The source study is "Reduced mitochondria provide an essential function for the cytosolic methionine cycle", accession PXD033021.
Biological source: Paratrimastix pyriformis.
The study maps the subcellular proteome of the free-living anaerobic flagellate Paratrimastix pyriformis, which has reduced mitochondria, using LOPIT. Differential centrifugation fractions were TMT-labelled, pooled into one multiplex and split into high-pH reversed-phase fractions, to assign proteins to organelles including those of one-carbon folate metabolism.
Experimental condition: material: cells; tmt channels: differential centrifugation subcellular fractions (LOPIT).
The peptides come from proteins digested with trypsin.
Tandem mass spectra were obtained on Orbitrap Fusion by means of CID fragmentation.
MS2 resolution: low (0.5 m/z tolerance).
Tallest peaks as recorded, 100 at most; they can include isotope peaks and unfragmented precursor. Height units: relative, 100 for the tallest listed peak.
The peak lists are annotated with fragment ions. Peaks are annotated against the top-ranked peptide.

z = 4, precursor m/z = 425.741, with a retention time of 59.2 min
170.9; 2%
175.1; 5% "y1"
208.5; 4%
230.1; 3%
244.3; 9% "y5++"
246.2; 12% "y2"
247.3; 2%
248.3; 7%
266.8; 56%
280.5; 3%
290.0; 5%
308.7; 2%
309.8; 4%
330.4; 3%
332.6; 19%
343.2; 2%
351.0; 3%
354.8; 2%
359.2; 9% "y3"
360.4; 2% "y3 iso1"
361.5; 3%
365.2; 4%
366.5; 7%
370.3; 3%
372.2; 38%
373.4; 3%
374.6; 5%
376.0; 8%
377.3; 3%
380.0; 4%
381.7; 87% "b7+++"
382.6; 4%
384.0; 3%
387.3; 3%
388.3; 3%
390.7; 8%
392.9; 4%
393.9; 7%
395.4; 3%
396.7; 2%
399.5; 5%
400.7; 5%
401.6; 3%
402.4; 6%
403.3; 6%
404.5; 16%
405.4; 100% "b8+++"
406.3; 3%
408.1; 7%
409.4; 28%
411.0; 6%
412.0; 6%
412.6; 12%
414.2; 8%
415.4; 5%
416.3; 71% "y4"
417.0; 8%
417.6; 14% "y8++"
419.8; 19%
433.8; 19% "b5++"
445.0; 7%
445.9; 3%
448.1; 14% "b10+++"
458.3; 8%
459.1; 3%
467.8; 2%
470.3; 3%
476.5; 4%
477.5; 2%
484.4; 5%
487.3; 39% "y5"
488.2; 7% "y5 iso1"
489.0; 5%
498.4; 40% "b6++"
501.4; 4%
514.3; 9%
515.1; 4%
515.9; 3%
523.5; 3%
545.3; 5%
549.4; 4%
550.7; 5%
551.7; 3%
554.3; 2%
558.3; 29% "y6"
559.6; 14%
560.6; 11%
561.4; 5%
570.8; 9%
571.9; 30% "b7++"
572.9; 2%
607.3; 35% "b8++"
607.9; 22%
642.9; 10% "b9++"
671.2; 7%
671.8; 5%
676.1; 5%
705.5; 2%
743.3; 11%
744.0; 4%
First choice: (tmt)-RLTEHEFAAGIAR (prob. 60%); (tmt)-RLTEHEFAAGLAR (prob. 35%)
These differ only by I and L, which have the same mass.
Measured neutral mass: 1698.935 Da